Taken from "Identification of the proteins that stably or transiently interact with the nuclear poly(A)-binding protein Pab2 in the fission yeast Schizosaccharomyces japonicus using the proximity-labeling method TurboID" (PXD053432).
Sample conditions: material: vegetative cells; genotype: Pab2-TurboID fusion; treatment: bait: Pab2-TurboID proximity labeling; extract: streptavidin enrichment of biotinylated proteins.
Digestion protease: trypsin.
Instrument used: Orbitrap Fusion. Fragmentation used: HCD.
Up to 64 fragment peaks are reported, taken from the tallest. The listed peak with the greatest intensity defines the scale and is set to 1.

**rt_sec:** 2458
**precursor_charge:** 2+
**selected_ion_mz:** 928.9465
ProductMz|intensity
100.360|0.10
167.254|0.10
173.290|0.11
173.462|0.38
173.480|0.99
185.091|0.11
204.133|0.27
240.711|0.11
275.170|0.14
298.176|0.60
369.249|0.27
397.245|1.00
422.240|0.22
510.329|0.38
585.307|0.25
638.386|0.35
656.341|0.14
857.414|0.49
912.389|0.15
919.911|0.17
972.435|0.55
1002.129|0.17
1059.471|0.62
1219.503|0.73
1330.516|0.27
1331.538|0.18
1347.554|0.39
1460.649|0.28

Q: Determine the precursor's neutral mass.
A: M = (m/z − 1.00728) × 2 = 1855.878 Da.

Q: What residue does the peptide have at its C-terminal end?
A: That is lysine (K).

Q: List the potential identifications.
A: SPIVLQC(cam)SN(deam)GGSAYFAGK
Certainty: very high, 99%
Alternative assignments: none found

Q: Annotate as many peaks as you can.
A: 397.25 is b4, 1219.50 is y12, 1059.47 is y11, 298.18 is b3, 972.44 is y10, 857.41 is y9, 1347.55 is y13, 510.33 is b5, 638.39 is b6, 1460.65 is y14, 204.13 is y2, 369.25 is a4, 585.31 is y5, 422.24 is y4, 275.17 is y3, 656.34 is y6, 185.09 is b2

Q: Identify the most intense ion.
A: The peak at m/z 397.245 comes from b4, that is, the first 4 residues (SPIV), charge 1+.

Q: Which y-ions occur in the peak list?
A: y2, y3, y4, y5, y6, y9, y10, y11, y12, y13 and y14.